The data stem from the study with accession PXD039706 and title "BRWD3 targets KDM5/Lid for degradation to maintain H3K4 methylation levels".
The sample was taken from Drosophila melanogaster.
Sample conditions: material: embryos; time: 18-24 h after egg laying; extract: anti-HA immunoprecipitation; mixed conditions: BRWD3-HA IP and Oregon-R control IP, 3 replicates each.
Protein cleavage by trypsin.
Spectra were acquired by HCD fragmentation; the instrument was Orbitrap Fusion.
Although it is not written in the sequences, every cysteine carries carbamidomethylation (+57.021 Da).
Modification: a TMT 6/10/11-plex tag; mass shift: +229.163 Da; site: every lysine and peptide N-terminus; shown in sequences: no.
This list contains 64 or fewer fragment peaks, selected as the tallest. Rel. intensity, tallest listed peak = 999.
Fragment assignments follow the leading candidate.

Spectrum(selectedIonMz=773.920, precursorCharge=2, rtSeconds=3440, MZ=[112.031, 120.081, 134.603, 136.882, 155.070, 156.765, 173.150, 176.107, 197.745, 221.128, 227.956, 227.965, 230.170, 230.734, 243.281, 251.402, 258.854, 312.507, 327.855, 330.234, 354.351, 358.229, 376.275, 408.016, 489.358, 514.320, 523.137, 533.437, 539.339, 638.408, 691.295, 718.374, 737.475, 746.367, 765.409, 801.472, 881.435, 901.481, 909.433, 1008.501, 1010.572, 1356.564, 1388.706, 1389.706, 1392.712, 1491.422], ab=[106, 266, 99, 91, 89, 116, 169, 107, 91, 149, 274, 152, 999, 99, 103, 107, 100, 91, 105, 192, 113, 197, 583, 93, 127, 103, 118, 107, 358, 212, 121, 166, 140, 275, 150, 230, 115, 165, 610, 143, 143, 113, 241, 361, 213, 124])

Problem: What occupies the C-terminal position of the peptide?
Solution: Lysine, i.e. K.

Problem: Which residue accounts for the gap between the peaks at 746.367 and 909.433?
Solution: Taking the difference yields 163.066, in agreement with tyrosine (Y), residue mass 163.063.

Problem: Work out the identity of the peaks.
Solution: y1 +K at 376.275 | y2 +Y at 539.339 | y3 +V at 638.408 | y4 +Y at 801.472 | b1 +Q at 358.229 | b4 +MEQ at 746.367 | b5 +Y at 909.433 | b6 +V at 1008.501 | a1 at 330.234 | a4 at 718.374 | a5 at 881.435 | p-NH3++ at 765.409 | whole tag at 230.170

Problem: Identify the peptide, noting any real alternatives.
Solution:
1) QMEQYVYK (prob. 99%)

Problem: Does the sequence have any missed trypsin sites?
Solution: No missed sites.